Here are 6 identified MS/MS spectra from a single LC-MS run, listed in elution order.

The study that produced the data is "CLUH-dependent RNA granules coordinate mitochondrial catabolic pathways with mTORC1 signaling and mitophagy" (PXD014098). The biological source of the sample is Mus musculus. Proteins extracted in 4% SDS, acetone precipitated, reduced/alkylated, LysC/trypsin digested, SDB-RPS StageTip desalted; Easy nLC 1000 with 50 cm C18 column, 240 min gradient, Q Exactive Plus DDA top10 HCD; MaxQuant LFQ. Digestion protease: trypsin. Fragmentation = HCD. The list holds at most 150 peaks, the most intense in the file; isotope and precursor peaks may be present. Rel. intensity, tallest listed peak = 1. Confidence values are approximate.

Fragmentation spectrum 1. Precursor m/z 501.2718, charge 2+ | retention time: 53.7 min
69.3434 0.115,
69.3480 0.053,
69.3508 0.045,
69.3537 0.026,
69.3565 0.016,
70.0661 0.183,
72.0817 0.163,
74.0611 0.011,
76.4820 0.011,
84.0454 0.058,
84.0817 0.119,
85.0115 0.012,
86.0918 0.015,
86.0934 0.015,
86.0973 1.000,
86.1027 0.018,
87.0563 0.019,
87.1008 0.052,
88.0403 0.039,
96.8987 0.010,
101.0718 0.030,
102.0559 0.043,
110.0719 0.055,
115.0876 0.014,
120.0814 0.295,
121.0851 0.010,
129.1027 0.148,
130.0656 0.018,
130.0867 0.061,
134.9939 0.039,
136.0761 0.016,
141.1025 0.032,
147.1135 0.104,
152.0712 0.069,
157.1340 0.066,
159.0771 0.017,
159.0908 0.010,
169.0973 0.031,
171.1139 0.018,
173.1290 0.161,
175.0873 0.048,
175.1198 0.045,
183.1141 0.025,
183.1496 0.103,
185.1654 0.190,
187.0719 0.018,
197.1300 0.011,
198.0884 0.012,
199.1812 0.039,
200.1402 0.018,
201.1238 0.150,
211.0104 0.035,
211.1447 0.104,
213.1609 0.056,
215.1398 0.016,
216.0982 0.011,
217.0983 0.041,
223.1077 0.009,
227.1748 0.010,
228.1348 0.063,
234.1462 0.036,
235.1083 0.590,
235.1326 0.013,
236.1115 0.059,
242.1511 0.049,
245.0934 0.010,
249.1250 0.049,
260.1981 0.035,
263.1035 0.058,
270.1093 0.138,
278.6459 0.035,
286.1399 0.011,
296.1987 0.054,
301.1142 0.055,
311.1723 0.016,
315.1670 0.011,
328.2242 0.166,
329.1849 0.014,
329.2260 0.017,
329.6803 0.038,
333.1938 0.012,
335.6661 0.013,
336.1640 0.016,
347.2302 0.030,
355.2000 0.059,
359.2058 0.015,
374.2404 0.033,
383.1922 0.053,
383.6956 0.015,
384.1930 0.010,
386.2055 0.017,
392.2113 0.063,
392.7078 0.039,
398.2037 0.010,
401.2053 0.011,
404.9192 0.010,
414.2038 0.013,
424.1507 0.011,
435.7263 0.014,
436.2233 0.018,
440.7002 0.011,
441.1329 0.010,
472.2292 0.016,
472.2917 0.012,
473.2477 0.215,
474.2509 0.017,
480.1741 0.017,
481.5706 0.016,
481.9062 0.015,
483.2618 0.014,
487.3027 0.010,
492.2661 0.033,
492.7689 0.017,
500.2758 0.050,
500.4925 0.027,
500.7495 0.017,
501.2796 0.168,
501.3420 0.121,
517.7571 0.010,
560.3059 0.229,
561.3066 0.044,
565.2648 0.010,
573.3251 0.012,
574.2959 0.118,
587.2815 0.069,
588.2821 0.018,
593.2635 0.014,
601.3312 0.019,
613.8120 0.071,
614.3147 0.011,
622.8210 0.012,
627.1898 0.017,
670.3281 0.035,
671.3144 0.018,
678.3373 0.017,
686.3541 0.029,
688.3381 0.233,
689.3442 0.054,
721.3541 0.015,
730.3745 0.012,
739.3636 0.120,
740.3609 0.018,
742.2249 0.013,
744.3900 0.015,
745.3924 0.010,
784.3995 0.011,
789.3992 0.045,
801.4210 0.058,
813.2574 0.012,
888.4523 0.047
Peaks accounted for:
m/z 70.0661: P immonium
m/z 74.0611: T immonium
m/z 86.0973: L/I immonium
m/z 87.0563: N immonium
m/z 87.1008: L/I immonium M+1
m/z 173.1290: a2
m/z 175.1198: y1
m/z 183.1141: b2-H2O
m/z 201.1238: b2
m/z 278.6459: y5-H2O²⁺
m/z 296.1987: b3-H2O
m/z 311.1723: internal INT-H2O
m/z 315.1670: internal SIN
m/z 329.1849: internal INT
m/z 335.6661: y6-H2O²⁺
m/z 392.2113: y7-H2O²⁺
m/z 435.7263: y8-H2O²⁺
m/z 473.2477: y4
m/z 474.2509: y4 M+1
m/z 492.2661: precursor-H2O²⁺
m/z 492.7689: precursor-H2O²⁺ M+1
m/z 574.2959: y5
m/z 670.3281: y6-H2O
m/z 671.3144: y6-NH3
m/z 688.3381: y6
m/z 689.3442: y6 M+1
m/z 784.3995: y7-NH3
m/z 801.4210: y7
m/z 888.4523: y8
Possible identities:
* LSINTPNSR [strong]
Chemical formula: C41H72N14O15; Bonds covered: 6 of 8; Residues the ladder does not order: P6-S8

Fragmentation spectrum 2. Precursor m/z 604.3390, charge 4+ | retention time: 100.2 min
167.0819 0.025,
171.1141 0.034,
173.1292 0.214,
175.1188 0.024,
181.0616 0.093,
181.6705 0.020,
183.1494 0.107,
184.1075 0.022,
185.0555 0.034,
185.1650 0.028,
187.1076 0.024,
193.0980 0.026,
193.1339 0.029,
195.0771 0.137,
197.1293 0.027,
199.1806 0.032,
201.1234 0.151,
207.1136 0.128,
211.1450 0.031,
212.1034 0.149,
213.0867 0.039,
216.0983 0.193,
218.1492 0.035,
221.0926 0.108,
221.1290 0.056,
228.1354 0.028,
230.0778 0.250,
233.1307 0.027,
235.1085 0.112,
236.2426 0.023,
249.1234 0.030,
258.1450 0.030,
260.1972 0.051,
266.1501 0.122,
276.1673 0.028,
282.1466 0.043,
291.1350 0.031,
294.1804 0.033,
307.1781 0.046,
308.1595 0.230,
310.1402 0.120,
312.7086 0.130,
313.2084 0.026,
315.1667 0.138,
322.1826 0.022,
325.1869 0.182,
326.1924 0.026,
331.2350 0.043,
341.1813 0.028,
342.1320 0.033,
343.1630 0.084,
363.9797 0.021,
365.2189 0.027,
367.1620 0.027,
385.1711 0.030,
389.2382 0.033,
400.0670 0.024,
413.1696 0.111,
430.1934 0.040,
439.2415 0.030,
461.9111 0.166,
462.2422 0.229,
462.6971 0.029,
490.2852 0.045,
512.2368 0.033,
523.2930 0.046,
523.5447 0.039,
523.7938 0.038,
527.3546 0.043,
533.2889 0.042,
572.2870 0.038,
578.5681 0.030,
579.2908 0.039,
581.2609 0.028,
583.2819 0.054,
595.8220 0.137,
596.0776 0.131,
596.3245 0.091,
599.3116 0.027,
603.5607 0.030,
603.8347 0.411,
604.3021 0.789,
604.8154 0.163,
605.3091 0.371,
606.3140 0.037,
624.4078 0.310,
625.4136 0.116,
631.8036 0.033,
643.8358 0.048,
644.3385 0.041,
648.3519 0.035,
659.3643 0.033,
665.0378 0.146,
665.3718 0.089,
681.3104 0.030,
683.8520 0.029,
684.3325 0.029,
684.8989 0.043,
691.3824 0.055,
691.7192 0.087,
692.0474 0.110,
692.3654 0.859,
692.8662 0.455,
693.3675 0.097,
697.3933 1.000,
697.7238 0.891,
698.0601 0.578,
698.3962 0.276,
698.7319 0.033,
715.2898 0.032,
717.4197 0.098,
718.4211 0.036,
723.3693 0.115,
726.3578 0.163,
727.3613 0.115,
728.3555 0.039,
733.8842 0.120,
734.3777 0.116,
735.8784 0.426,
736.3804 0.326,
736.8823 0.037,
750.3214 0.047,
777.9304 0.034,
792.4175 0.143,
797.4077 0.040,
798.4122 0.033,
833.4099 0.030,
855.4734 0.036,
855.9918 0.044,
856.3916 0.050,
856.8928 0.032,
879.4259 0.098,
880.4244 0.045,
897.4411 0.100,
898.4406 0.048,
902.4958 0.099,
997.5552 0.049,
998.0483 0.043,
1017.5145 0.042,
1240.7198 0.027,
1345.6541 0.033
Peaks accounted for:
m/z 184.1075: a2
m/z 195.0771: b2-NH3
m/z 212.1034: b2
m/z 228.1354: internal GVA
m/z 260.1972: y2
m/z 282.1466: internal PPS
m/z 294.1804: internal PPV
m/z 307.1781: b3-H2O
m/z 308.1595: b3-NH3
m/z 312.7086: y6²⁺
m/z 313.2084: y6²⁺ M+1
m/z 315.1667: internal ADK
m/z 325.1869: b3
m/z 326.1924: b3 M+1
m/z 331.2350: y3
m/z 341.1813: internal PSVG
m/z 343.1630: internal GVAD
m/z 365.2189: internal PPVA
m/z 523.2930: y20⁴⁺
m/z 523.5447: y20⁴⁺ M+1
m/z 523.7938: y20⁴⁺ M+2
m/z 527.3546: y5
m/z 624.4078: y6
m/z 625.4136: y6 M+1
m/z 665.0378: y19³⁺
m/z 665.3718: y19³⁺ M+1
m/z 697.3933: y20³⁺
m/z 697.7238: y20³⁺ M+1
m/z 698.0601: y20³⁺ M+2
m/z 698.3962: y20³⁺ M+3
m/z 855.4734: y16²⁺
Possible identities:
* NPLPPSVGVADKKEETQPPVALK [strong]
Chemical formula: C108H180N28O34; Bonds covered: 8 of 22; Residues the ladder does not order: N1-P2, P5-V7, G8-Q17, P19-V20, L22-K23

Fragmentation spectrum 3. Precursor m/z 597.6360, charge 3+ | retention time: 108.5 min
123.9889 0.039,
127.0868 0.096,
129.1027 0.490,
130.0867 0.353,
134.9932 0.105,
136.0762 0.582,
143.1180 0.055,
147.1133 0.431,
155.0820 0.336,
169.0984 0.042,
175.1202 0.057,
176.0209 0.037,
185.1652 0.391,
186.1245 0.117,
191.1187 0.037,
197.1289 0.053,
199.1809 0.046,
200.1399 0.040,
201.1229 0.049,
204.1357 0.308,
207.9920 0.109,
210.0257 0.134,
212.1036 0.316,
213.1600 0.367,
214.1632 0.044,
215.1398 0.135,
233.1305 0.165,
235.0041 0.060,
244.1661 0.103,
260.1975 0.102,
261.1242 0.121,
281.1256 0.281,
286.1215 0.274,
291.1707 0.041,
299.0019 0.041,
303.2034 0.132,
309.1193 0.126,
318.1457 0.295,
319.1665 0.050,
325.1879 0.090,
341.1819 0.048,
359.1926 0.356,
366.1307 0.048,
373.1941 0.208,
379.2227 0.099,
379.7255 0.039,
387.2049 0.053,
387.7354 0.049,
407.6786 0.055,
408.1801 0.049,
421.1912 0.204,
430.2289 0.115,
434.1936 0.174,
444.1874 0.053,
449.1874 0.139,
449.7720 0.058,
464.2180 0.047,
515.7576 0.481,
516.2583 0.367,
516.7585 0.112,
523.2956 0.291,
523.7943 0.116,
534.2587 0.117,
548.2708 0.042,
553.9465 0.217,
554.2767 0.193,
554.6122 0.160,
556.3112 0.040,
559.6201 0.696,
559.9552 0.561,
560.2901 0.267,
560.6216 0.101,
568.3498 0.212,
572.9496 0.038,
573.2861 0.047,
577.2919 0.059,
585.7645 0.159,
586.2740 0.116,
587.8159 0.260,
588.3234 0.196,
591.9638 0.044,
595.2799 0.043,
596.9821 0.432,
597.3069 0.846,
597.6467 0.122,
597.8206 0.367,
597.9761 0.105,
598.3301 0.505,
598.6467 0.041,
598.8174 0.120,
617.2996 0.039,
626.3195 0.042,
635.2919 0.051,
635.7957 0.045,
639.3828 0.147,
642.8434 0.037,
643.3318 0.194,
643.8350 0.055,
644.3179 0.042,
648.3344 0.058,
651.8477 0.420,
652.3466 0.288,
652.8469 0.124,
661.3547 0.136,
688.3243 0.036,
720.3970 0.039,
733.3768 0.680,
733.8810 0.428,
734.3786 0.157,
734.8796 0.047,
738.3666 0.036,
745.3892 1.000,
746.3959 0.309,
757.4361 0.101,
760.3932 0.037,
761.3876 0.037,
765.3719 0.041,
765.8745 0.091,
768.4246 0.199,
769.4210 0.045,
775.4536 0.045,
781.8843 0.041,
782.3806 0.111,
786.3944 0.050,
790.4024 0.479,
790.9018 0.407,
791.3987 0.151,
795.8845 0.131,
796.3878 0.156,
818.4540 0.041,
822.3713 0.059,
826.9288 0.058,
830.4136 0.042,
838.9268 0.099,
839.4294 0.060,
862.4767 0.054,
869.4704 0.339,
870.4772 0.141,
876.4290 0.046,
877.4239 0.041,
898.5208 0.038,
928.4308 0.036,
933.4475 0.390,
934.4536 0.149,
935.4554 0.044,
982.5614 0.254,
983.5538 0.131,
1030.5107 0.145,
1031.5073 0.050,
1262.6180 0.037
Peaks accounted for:
m/z 129.1027: y1-H2O
m/z 130.0867: y1-NH3
m/z 136.0762: Y immonium
m/z 147.1133: y1
m/z 186.1245: y2-H2O
m/z 204.1357: y2
m/z 212.1036: b3
m/z 303.2034: y3
m/z 309.1193: b4-NH3
m/z 523.2956: y10²⁺
m/z 523.7943: y10²⁺ M+1
m/z 559.6201: y15³⁺
m/z 559.9552: y15³⁺ M+1
m/z 560.2901: y15³⁺ M+2
m/z 560.6216: y15³⁺ M+3
m/z 577.2919: b11-H2O²⁺
m/z 587.8159: y11²⁺
m/z 591.9638: precursor-NH3³⁺
m/z 642.8434: y12-H2O²⁺
m/z 643.3318: y12-NH3²⁺
m/z 643.8350: y12-NH3²⁺ M+1
m/z 651.8477: y12²⁺
m/z 652.3466: y12²⁺ M+1
m/z 652.8469: y12²⁺ M+2
m/z 733.3768: y13²⁺
m/z 733.8810: y13²⁺ M+1
m/z 734.3786: y13²⁺ M+2
m/z 734.8796: y13²⁺ M+3
m/z 781.8843: y14-NH3²⁺
m/z 790.4024: y14²⁺
m/z 790.9018: y14²⁺ M+1
m/z 791.3987: y14²⁺ M+2
m/z 830.4136: y15-NH3²⁺
m/z 838.9268: y15²⁺
m/z 839.4294: y15²⁺ M+1
Possible identities:
* GGPNYQEGLRVMGEVGK [very strong]
Chemical formula: C76H123N23O25S; Bonds covered: 9 of 16; Residues the ladder does not order: G8-E14

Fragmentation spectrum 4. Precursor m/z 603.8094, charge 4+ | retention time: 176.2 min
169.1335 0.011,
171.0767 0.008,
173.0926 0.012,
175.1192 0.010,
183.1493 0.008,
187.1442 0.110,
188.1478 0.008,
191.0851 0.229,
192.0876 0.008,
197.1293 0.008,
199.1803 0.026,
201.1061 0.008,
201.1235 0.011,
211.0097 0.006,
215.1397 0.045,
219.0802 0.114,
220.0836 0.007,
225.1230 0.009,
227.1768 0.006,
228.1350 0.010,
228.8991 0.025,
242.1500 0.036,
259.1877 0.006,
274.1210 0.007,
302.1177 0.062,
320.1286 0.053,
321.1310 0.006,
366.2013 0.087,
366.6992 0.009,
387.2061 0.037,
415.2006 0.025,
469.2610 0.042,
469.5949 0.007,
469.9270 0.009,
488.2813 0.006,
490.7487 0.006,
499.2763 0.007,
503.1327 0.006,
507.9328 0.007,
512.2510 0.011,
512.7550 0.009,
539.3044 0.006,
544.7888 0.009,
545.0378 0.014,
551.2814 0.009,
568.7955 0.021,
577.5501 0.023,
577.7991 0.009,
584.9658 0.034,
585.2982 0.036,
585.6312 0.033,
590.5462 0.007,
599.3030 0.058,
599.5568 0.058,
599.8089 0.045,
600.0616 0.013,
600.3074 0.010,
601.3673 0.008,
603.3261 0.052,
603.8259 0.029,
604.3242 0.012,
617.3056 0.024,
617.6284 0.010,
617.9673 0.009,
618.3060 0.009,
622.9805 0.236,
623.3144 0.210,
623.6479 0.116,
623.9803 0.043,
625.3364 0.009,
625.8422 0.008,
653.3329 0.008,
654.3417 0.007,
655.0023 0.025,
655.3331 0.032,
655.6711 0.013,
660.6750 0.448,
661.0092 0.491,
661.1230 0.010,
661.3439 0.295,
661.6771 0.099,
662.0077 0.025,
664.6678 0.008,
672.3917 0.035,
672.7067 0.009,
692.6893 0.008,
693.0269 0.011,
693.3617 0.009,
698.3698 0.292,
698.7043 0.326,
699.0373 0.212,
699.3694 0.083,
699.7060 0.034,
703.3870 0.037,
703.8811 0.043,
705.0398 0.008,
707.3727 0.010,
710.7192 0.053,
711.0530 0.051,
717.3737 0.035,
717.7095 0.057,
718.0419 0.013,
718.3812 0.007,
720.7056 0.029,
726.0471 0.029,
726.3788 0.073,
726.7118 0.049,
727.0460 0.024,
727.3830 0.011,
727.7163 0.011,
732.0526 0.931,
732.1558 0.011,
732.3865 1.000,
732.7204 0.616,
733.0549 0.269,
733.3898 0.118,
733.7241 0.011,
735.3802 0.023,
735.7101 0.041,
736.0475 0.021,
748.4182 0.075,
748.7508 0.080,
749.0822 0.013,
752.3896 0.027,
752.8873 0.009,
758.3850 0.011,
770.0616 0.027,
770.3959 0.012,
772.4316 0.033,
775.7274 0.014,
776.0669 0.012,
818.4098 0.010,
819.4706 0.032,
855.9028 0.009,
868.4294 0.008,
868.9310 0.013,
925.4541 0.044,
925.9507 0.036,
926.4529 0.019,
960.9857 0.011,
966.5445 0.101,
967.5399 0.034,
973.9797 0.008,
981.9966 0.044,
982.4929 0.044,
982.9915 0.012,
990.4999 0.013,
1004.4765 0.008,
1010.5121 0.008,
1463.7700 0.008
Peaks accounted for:
m/z 175.1192: y1
m/z 187.1442: internal TL-CO
m/z 188.1478: internal TL-CO M+1
m/z 191.0851: a2
m/z 192.0876: a2 M+1
m/z 197.1293: internal TL-H2O
m/z 199.1803: internal LL-CO
m/z 215.1397: internal TL
m/z 219.0802: b2
m/z 220.0836: b2 M+1
m/z 227.1768: internal LL
m/z 228.1350: internal LN
m/z 302.1177: b3-H2O
m/z 320.1286: b3
m/z 321.1310: b3 M+1
m/z 366.2013: y6²⁺
m/z 366.6992: y6²⁺ M+1
m/z 415.2006: b4-H2O
m/z 469.2610: y11³⁺
m/z 469.5949: y11³⁺ M+1
m/z 469.9270: y11³⁺ M+2
m/z 499.2763: y4-NH3
m/z 512.2510: y8²⁺
m/z 512.7550: y8²⁺ M+1
m/z 551.2814: y13³⁺
m/z 568.7955: y9²⁺
m/z 584.9658: y14³⁺
m/z 585.2982: y14³⁺ M+1
m/z 585.6312: y14³⁺ M+2
m/z 599.3030: precursor-H2O⁴⁺
m/z 599.5568: precursor-NH3⁴⁺
m/z 599.8089: precursor-NH3⁴⁺ M+1
m/z 600.0616: precursor-NH3⁴⁺ M+2
m/z 600.3074: precursor-NH3⁴⁺ M+3
m/z 622.9805: y15³⁺
m/z 623.3144: y15³⁺ M+1
m/z 623.6479: y15³⁺ M+2
m/z 623.9803: y15³⁺ M+3
m/z 625.3364: y10²⁺
m/z 625.8422: y10²⁺ M+1
m/z 660.6750: y16³⁺
m/z 661.0092: y16³⁺ M+1
m/z 661.3439: y16³⁺ M+2
m/z 661.6771: y16³⁺ M+3
m/z 698.3698: y17³⁺
m/z 698.7043: y17³⁺ M+1
m/z 699.0373: y17³⁺ M+2
m/z 699.3694: y17³⁺ M+3
m/z 703.3870: y11²⁺
m/z 732.0526: y18³⁺
m/z 732.3865: y18³⁺ M+1
m/z 732.7204: y18³⁺ M+2
m/z 733.0549: y18³⁺ M+3
m/z 752.3896: y12-NH3²⁺
m/z 752.8873: y12-NH3²⁺ M+1
m/z 775.7274: y19³⁺
m/z 776.0669: y19³⁺ M+1
m/z 868.4294: y14-NH3²⁺
m/z 868.9310: y14-NH3²⁺ M+1
m/z 925.4541: y15-NH3²⁺
m/z 925.9507: y15-NH3²⁺ M+1
m/z 926.4529: y15-NH3²⁺ M+2
m/z 981.9966: y16-NH3²⁺
m/z 982.4929: y16-NH3²⁺ M+1
m/z 982.9915: y16-NH3²⁺ M+2
m/z 990.4999: y16²⁺
Possible identities:
* SMTLLNTMDRILYESQRQGR [very strong]
Chemical formula: C100H170N32O33S2; Bonds covered: 13 of 19; Residues the ladder does not order: M8-D9, Y13-E14, S15-G19

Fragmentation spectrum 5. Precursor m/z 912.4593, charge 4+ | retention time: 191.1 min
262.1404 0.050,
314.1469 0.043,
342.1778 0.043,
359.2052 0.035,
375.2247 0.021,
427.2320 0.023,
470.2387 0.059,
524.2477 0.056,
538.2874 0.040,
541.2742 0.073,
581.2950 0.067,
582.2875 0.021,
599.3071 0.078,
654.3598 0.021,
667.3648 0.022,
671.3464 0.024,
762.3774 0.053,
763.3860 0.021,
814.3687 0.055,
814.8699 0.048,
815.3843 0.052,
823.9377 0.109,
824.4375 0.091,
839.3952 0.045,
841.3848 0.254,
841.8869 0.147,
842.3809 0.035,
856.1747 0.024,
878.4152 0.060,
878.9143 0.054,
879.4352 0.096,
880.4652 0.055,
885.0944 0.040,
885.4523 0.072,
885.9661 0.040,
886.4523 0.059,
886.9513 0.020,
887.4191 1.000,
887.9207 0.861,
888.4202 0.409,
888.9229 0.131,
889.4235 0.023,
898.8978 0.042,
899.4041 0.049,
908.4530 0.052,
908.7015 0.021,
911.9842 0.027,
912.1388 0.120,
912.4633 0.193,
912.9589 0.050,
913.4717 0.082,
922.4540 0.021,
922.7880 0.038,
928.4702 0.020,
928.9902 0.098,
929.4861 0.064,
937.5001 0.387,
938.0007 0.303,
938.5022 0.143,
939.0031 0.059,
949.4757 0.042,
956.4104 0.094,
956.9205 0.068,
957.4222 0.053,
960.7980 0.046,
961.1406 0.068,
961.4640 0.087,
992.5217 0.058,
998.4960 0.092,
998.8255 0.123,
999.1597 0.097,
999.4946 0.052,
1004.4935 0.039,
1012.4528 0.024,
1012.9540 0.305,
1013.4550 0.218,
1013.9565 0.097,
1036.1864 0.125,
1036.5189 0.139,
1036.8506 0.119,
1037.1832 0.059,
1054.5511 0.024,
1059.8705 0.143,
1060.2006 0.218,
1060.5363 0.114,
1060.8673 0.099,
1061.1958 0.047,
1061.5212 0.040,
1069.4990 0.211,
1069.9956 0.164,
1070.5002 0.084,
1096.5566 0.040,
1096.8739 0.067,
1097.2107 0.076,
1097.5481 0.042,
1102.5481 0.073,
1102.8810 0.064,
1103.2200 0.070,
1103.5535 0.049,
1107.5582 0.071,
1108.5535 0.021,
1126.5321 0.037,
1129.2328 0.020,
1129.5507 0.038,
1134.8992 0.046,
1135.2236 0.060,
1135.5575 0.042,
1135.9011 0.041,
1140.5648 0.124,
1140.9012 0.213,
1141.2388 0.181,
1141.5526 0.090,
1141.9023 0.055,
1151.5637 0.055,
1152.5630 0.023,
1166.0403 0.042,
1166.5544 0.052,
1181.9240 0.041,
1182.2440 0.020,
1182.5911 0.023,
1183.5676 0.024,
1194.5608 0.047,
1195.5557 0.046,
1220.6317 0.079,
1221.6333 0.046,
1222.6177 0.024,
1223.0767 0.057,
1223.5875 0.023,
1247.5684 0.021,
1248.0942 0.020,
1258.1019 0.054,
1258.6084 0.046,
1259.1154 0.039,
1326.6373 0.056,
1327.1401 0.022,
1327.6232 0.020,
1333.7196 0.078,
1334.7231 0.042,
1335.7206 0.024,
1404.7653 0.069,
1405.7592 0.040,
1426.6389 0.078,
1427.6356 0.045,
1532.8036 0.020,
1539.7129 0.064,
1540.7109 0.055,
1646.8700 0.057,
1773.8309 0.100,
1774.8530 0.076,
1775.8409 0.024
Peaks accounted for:
m/z 262.1404: y2
m/z 314.1469: internal NQA
m/z 342.1778: b3
m/z 375.2247: y3
m/z 427.2320: internal LNQA
m/z 470.2387: b4
m/z 524.2477: b5-NH3
m/z 538.2874: y4
m/z 541.2742: b5
m/z 654.3598: b6
m/z 762.3774: y6
m/z 763.3860: y6 M+1
m/z 815.3843: y21³⁺
m/z 878.4152: y14-H2O²⁺
m/z 878.9143: y14-H2O²⁺ M+1
m/z 887.4191: y14²⁺
m/z 887.9207: y14²⁺ M+1
m/z 888.4202: y14²⁺ M+2
m/z 888.9229: y14²⁺ M+3
m/z 912.4633: precursor⁴⁺
m/z 922.4540: y24³⁺
m/z 922.7880: y24³⁺ M+1
m/z 928.9902: b18-NH3²⁺
m/z 929.4861: b18-NH3²⁺ M+1
m/z 937.5001: b18²⁺
m/z 938.0007: b18²⁺ M+1
m/z 938.5022: b18²⁺ M+2
m/z 939.0031: b18²⁺ M+3
m/z 960.7980: y25³⁺
m/z 961.1406: y25³⁺ M+1
m/z 998.4960: y26³⁺
m/z 998.8255: y26³⁺ M+1
m/z 999.1597: y26³⁺ M+2
m/z 999.4946: y26³⁺ M+3
m/z 1004.4935: y8
m/z 1036.1864: y27³⁺
m/z 1036.5189: y27³⁺ M+1
m/z 1036.8506: y27³⁺ M+2
m/z 1037.1832: y27³⁺ M+3
m/z 1054.5511: b20²⁺
m/z 1059.8705: y28³⁺
m/z 1060.2006: y28³⁺ M+1
m/z 1060.5363: y28³⁺ M+2
m/z 1060.8673: y28³⁺ M+3
m/z 1102.5481: y29³⁺
m/z 1102.8810: y29³⁺ M+1
m/z 1103.2200: y29³⁺ M+2
m/z 1103.5535: y29³⁺ M+3
m/z 1129.2328: b30³⁺
m/z 1140.5648: y30³⁺
m/z 1140.9012: y30³⁺ M+1
m/z 1141.2388: y30³⁺ M+2
m/z 1151.5637: y9
m/z 1152.5630: y9 M+1
m/z 1166.0403: y20²⁺
m/z 1258.1019: y22²⁺
m/z 1258.6084: y22²⁺ M+1
m/z 1259.1154: y22²⁺ M+2
m/z 1326.6373: y23²⁺
m/z 1327.1401: y23²⁺ M+1
m/z 1426.6389: y11
m/z 1427.6356: y11 M+1
m/z 1539.7129: y12
m/z 1540.7109: y12 M+1
m/z 1773.8309: y14
Possible identities:
* NLNQALLDLHALGSARADPHLC(cam)DFLESHYLDK [very strong]
Chemical formula: C160H248N46O50S; Bonds covered: 20 of 31; Residues the ladder does not order: N1-L2, G13-D18, P19-H20, C22-D23, L25-E26, S27-H28, D31-K32

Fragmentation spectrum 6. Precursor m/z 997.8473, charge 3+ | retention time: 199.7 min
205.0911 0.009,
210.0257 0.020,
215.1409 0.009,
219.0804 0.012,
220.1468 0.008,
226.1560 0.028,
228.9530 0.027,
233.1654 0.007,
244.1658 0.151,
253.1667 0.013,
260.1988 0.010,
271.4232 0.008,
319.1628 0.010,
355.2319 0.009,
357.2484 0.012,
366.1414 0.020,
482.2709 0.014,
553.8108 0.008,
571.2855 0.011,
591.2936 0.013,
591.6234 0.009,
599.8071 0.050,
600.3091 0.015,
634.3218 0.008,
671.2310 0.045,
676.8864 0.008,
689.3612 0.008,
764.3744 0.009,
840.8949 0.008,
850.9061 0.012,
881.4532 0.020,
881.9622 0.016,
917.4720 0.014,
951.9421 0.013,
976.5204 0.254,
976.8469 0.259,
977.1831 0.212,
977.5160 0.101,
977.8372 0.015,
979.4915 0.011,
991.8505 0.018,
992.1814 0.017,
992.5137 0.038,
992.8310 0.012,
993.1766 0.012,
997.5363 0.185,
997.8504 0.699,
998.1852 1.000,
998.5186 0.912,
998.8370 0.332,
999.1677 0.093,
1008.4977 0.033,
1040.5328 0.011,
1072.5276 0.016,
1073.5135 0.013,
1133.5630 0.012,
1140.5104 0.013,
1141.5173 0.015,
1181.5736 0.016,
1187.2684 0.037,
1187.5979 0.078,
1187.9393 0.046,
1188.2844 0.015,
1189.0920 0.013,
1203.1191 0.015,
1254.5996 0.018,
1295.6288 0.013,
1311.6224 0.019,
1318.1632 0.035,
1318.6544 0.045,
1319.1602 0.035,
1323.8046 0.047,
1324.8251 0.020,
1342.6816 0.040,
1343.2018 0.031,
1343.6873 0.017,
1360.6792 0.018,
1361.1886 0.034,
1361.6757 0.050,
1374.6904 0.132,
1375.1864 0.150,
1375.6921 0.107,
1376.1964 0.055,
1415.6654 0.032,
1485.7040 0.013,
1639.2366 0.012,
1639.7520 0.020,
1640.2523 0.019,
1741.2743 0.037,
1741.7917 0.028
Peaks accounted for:
m/z 226.1560: y2-H2O
m/z 244.1658: y2
m/z 253.1667: b2-NH3
m/z 357.2484: y3
m/z 482.2709: b4
m/z 591.2936: b10-NH3²⁺
m/z 599.8071: b10²⁺
m/z 600.3091: b10²⁺ M+1
m/z 850.9061: b15²⁺
m/z 951.9421: b17²⁺
m/z 976.5204: precursor-CH4SO³⁺
m/z 976.8469: precursor-CH4SO³⁺ M+1
m/z 977.1831: precursor-CH4SO³⁺ M+2
m/z 977.5160: precursor-CH4SO³⁺ M+3
m/z 991.8505: precursor-H2O³⁺
m/z 992.1814: precursor-H2O³⁺ M+1
m/z 992.5137: precursor-H2O³⁺ M+2
m/z 997.8504: precursor³⁺
m/z 998.1852: precursor³⁺ M+1
m/z 998.5186: precursor³⁺ M+2
m/z 1008.4977: b18²⁺
m/z 1072.5276: b19²⁺
m/z 1181.5736: b10-NH3
m/z 1318.1632: b24²⁺
m/z 1318.6544: b24²⁺ M+1
m/z 1319.1602: b24²⁺ M+2
m/z 1374.6904: b25²⁺
m/z 1375.1864: b25²⁺ M+1
m/z 1375.6921: b25²⁺ M+2
m/z 1376.1964: b25²⁺ M+3
Possible identities:
* LRPDRVAM(ox)QDATAQMAMLQFISSGLPK [strong]
Chemical formula: C128H215N37O39S3; Bonds covered: 8 of 26; Residues the ladder does not order: L1-D4, R5-D10, A11-M15, A16-M17, F20-G24, P26-K27